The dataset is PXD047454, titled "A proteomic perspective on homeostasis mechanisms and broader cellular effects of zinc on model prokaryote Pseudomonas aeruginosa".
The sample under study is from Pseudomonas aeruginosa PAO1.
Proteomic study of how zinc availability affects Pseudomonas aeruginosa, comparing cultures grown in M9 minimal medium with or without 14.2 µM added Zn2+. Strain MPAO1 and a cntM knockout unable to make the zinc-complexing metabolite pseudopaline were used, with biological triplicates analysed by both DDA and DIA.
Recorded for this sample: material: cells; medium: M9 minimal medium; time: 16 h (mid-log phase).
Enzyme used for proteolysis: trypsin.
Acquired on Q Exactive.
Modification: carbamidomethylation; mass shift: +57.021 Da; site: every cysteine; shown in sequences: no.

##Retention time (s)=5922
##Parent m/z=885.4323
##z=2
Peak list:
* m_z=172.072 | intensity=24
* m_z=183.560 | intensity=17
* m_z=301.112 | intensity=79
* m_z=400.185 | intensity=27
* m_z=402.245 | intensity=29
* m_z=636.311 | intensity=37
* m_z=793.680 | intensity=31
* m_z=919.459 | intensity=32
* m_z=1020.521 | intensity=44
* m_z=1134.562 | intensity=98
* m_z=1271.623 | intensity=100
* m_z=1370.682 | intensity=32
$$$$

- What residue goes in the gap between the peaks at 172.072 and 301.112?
  The separation is 129.040, consistent with glutamate (E) at residue mass 129.043.

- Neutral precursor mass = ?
  By the relation M = (m/z − 1.00728) × 2, M is 1768.850 Da.

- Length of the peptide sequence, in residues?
  Its length is 16 residues.

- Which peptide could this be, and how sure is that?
  GNEVVHNTITGMDNIR (prob. 99%)

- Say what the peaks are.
  - b2, 172.072
- b3, 301.112
- b4, 400.185
- y3, 402.245
- b6, 636.311
- y8, 919.459
- y9, 1020.521
- y10, 1134.562
- y11, 1271.623
- y12, 1370.682

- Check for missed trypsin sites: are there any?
  Missed sites: 0.

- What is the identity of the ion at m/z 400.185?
  The identity of the m/z 400.185 peak is b4: the first 4 residues (GNEV), charge 1+.

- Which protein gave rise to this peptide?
  Protein PilJ (pilJ, P42257), residues 470 to 485.

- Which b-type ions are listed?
  b2, b3, b4 and b6.